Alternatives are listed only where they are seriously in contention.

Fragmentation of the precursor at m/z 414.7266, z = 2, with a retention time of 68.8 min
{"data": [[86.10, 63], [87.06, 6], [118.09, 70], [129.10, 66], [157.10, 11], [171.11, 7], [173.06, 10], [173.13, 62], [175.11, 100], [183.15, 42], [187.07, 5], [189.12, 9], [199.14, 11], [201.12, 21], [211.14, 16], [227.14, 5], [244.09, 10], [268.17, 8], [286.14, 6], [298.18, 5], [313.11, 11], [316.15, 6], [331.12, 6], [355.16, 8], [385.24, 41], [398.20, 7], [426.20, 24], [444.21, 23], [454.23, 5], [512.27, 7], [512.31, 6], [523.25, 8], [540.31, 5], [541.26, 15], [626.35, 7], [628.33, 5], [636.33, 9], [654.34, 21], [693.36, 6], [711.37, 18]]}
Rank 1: SLDGAPIGV 70%; else TVDQPLGV 30%
Different peptides fit this precursor.
Neutral mass: 827.439 Da
Fragment assignments (best match): 118.09 y1 +V; 175.11 y2 +G; 385.24 y4 +PI; 628.33 y7 +DGA; 201.12 b2 +SL; 316.15 b3 +D; 444.21 b5 +GA; 541.26 b6 +P; 654.34 b7 +I; 711.37 b8 +G; 157.10 y2-H2O; 355.16 b4-H2O; 426.20 b5-H2O; 523.25 b6-H2O; 636.33 b7-H2O; 693.36 b8-H2O; 173.13 a2; 626.35 a7; 171.11 internal IG; 173.06 internal DG; 183.15 internal PI-CO; 211.14 internal PI; 244.09 internal DGA; 268.17 internal PIG; 286.14 internal LDG; 86.10 immonium L/I

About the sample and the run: The analysed material came from Homo sapiens. Conditions of this sample: run type: fraction series; strain: SK-N-MC expressing HLA-A*02:01; material: cells; health: Ewing sarcoma; treatment: interferon gamma; dose: 100 IU/mL; time: 24 h; extract: HLA class I peptides (bb7.2 immunoprecipitation); fraction: 8. The peptides went into the measurement without being digested by a protease. Acquisition: HCD on Orbitrap Fusion.